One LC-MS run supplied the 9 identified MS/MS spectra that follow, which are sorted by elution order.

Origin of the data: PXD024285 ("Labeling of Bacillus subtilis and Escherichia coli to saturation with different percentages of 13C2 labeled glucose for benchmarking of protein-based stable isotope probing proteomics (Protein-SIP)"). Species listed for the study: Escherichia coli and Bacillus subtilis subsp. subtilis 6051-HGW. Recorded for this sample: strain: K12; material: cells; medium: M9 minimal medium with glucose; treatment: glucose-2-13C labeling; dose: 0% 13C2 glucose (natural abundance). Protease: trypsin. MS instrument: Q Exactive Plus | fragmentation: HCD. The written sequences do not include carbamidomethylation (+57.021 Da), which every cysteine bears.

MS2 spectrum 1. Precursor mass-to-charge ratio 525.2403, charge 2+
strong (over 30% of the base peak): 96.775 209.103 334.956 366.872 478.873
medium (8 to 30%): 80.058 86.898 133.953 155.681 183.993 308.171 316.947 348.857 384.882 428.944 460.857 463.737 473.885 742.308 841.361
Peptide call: AHVGDEEHR - high, 90%
Mods: none
Formula: C42H64N16O16
Calculated monoisotopic mass: 1048.4686 Da
Backbone bonds with an ion: 2 of 8
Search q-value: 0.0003
Protein: Protein HemY (hemY, P0ACB9)
Protein positions: 216-224
Observed mass: 1048.466 Da
Stretches of unproven order: A1-H2, G4-R9
Peak assignments: y6 742.308, b2 209.103, b3 308.171

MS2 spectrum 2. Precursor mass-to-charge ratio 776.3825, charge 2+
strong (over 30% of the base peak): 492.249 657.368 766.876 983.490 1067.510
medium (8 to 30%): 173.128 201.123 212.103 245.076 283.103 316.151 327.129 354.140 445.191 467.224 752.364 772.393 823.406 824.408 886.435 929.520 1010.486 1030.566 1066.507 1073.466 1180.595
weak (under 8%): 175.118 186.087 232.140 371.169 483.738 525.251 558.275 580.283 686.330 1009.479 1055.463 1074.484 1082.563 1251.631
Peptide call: MENFTTNLNQLAR - high, 90%
Mods: none
Formula: C65H106N20O22S
Calculated monoisotopic mass: 1550.7511 Da
Backbone bonds with an ion: 3 of 12
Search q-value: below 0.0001
Protein: ATP-dependent Clp protease ATP-binding subunit ClpA (clpA, P0ABI1)
Protein positions: 169-181
Observed mass: 1550.750 Da
Stretches of unproven order: M1-F4, T6-A12
Peak assignments: y1 175.118, y8 929.520, y9 1030.566
Probably co-isolated: SLDELQDGSQVAVPNDPTNLGR (3+, m/z 775.72): b2 201.123, y2 232.140, b3 316.151, b4 445.191, b5 558.275, y6 657.368, y7 772.393, y8 886.435, y9 983.490, y10 1082.563

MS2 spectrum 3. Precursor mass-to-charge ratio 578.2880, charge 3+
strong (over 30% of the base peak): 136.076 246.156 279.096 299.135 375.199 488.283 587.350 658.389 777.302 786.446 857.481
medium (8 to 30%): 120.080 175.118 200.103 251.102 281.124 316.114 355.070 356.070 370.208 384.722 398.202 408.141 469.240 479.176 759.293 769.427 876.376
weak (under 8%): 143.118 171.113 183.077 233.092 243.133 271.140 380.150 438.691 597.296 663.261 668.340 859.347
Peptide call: YDEAPSNVAQAVIEAR - very high, 99%
Mods: none
Formula: C74H117N21O27
Calculated monoisotopic mass: 1731.8428 Da
Backbone bonds with an ion: 13 of 15
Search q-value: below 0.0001
Protein: Elongation factor G (fusA, P0A6N0)
Protein positions: 687-702
Observed mass: 1731.842 Da
Stretches of unproven order: Y1-D2, P5-S6
Peak assignments: y1 175.118, y2 246.156, y3 375.199, y4 488.283, y5 587.350, y6 658.389, y7 786.446, y8 857.481, b2 279.096, b3 408.141, b4 479.176, b6 663.261, b7 777.302, b8 876.376, y7-NH3 769.427, y7-H2O++ 384.722, b7-H2O 759.293, b8-NH3 859.347, a2 251.102, a3 380.150, internal VA-CO 143.118, internal VA 171.113, internal AQ 200.103, internal IE 243.133, internal AQA 271.140, internal PSN-H2O 281.124, internal PSN 299.135, internal DEA 316.114, internal VAQA 370.208, internal PSNV 398.202, internal PSNVA 469.240, internal PSNVAQ 597.296, immonium Y 136.076

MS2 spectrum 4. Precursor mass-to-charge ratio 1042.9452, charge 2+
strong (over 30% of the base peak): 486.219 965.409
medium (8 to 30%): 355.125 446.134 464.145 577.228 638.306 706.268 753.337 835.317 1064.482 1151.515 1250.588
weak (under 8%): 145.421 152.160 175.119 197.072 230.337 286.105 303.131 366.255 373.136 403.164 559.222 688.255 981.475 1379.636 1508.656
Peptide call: [+42.0106]-SSSCIEEVSVPDDNWYR - very high, 99%
Mods: acetylation on the N-terminus
Formula: C88H129N23O34S
Calculated monoisotopic mass: 2083.8793 Da
Backbone bonds with an ion: 10 of 16
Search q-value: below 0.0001
Protein: Cyclopropane-fatty-acyl-phospholipid synthase (cfa, P0A9H7)
Protein positions: 2-18
Observed mass: 2083.876 Da
Stretches of unproven order: S1-C4, P11-D12, N14-Y16
Peak assignments: y1 175.119, y4 638.306, y5 753.337, y7 965.409, y8 1064.482, y9 1151.515, y10 1250.588, y11 1379.636, y12 1508.656, b4 464.145, b5 577.228, b6 706.268, b7 835.317, b3-H2O 286.105, b4-H2O 446.134, b5-H2O 559.222, b6-H2O 688.255, internal CIE 403.164

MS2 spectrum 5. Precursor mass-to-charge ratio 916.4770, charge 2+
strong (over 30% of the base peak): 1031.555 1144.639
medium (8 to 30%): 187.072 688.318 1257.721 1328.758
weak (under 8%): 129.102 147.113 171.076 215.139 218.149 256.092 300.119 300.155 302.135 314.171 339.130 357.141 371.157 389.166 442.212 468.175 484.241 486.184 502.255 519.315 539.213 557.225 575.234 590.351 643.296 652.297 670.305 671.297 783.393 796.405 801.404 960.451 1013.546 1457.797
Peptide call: GESTEALLPNMVATSLAK - very high, 99%
Mods: none
Formula: C78H134N20O28S
Calculated monoisotopic mass: 1830.9397 Da
Backbone bonds with an ion: 10 of 17
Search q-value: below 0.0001
Protein: Glycine--tRNA ligase beta subunit (glyS, P67031)
Protein positions: 124-141
Observed mass: 1830.939 Da
Stretches of unproven order: G1-E2, S3-T4, P9-V12, T14-L16
Peak assignments: y1 147.113, y2 218.149, y5 519.315, y6 590.351, y10 1031.555, y11 1144.639, y12 1257.721, y13 1328.758, y14 1457.797, b2 187.072, b6 575.234, b7 688.318, b8 801.404, y1-H2O 129.102, y10-H2O 1013.546, b3-H2O 256.092, b4-H2O 357.141, b5-H2O 486.184, b6-H2O 557.225, b7-H2O 670.305, b8-H2O 783.393, internal TEA 302.135, internal EAL 314.171, internal STEA 389.166, internal PNMV 442.212

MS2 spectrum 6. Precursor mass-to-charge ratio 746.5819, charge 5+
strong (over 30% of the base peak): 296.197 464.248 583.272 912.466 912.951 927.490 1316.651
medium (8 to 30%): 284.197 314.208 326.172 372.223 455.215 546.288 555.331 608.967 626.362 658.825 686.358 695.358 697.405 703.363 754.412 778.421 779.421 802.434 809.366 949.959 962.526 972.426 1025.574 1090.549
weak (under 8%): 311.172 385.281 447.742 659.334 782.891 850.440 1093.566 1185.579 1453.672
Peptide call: KGGVNVAAGTGISNYINTIPVEEQPEYPGNLELER - high, 90%
Mods: none
Formula: C163H258N44O56
Calculated monoisotopic mass: 3727.8693 Da
Backbone bonds with an ion: 11 of 34
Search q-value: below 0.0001
Protein: Pyruvate dehydrogenase E1 component (aceE, P0AFG9)
Protein positions: 46-80
Observed mass: 3727.873 Da
Stretches of unproven order: K1-V6, T10-I12, S13-Y15, I16-I19, P20-Q24, P25-E26, P28-L31, E32-R35
Peak assignments: y4 546.288, y8 927.490, y8++ 464.248, y9 1090.549, y11 1316.651, y11++ 658.825, y16++ 949.959, b6 555.331, b7 626.362, b8 697.405, b9 754.412, b12 1025.574, b15++ 695.358, b11-H2O++ 447.742, b15-H2O++ 686.358, b18-H2O++ 850.440, internal PVE 326.172, internal PVEE 455.215, internal PVEEQ 583.272

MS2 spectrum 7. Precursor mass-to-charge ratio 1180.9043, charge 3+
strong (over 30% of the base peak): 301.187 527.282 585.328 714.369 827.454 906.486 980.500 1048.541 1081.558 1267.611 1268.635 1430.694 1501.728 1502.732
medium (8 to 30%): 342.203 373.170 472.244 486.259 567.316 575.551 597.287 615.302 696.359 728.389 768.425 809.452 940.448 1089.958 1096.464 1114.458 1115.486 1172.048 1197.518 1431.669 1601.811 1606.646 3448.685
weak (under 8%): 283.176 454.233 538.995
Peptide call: GSVELVEIPTNDETNDNIVAYWTPDQLPEPGK - high, 90%
Mods: none
Formula: C156H238N38O56
Calculated monoisotopic mass: 3539.6944 Da
Backbone bonds with an ion: 13 of 31
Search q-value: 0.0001
Protein: Glucans biosynthesis protein G (mdoG, P67556)
Protein positions: 346-377
Observed mass: 3539.691 Da
Stretches of unproven order: G1-E4, P9-V19, P24-D25, Q26-L27, P28-E29, P30-K32
Peak assignments: y3 301.187, y5 527.282, y7 768.425, y9 980.500, y10 1081.558, y11 1267.611, y12 1430.694, y13 1501.728, b4 373.170, b5 486.259, b6 585.328, b7 714.369, b8 827.454, y3-H2O 283.176, b6-H2O 567.316, b7-H2O 696.359, b8-H2O 809.452, b9-H2O 906.486, internal VEL 342.203, y13 iso1 1502.732

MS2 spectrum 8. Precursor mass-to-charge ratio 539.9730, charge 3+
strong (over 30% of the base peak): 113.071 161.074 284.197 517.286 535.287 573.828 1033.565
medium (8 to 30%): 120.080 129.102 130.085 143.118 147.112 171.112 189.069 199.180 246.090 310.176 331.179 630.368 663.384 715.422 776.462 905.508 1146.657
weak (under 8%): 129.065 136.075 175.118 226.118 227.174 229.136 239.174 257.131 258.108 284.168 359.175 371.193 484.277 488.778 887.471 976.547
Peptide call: GMGLLIGAELKPQYK - very high, 99%
Mods: none
Formula: C74H124N18O20S
Calculated monoisotopic mass: 1616.8960 Da
Backbone bonds with an ion: 12 of 14
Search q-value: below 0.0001
Protein: Acetylornithine/succinyldiaminopimelate aminotransferase (argD, Q8X4S6)
Protein positions: 337-351
Observed mass: 1616.897 Da
Stretches of unproven order: G1-M2, P12-Q13
Peak assignments: y1 147.112, y2 310.176, y4 535.287, y5 663.384, y6 776.462, y7 905.508, y8 976.547, y8++ 488.778, y9 1033.565, y9++ 517.286, y10 1146.657, y10++ 573.828, y11++ 630.368, y13++ 715.422, b2 189.069, b3 246.090, b4 359.175, y1-H2O 129.102, y1-NH3 130.085, a2 161.074, a4 331.179, internal GA 129.065, internal GL-CO 143.118, internal GL 171.112, internal LL-CO 199.180, internal PQ 226.118, internal LL 227.174, internal GAE 258.108, internal GLL 284.197, internal IGAE 371.193, immonium Y 136.075

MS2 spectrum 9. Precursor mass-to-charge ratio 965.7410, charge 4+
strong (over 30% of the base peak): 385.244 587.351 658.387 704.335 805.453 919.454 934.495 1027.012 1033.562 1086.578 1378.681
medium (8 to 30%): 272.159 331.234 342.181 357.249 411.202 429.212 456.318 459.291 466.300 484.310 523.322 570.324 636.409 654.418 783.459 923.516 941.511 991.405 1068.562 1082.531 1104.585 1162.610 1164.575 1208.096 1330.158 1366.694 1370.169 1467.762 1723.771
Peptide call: GTLLVGLEGTYPPFSFQGDDGKLTGFEVEFAQQLAK - very high, 99%
Mods: none
Formula: C178H267N41O55
Calculated monoisotopic mass: 3858.9356 Da
Backbone bonds with an ion: 20 of 35
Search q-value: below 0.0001
Protein: L-cystine-binding protein TcyJ (tcyJ, P0AEM9)
Protein positions: 41-76
Observed mass: 3858.935 Da
Stretches of unproven order: G1-L3, G6-L7, G9-Y11, P13-F14, F16-Q17, G18-L23, G25-F26, L34-K36
Peak assignments: y3 331.234, y4 459.291, y5 587.351, y6 658.387, y7 805.453, y8 934.495, y9 1033.562, y10 1162.610, y12 1366.694, y13 1467.762, y19++ 1027.012, y21++ 1164.575, y22++ 1208.096, y24++ 1330.158, y25++ 1378.681, y25+++ 919.454, b3 272.159, b4 385.244, b5 484.310, b7 654.418, b8 783.459, b11 1104.585, y20-NH3++ 1082.531, y25-NH3++ 1370.169, b5-H2O 466.300, b6-H2O 523.322, b7-H2O 636.409, b10-H2O 923.516, b11-H2O 1086.578, a4 357.249, a5 456.318, internal PPF 342.181, internal PPFS 429.212, internal PPFSFQ 704.335